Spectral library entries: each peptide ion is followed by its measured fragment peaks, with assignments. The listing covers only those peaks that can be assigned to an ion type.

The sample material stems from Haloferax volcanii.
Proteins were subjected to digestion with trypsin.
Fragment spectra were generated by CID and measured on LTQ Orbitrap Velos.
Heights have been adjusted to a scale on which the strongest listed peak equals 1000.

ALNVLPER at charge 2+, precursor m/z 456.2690
364.215 ... 246 <y6(2+)>
398.249 ... 505 <b4>
401.201 ... 796 <y3>
494.315 ... 136 <b5-17>
511.312 ... 482 <b5>
514.299 ... 1000 <y4>
515.294 ... 22 <y4+i>
613.369 ... 272 <y5>
727.417 ... 636 <y6>
P(correct): 95%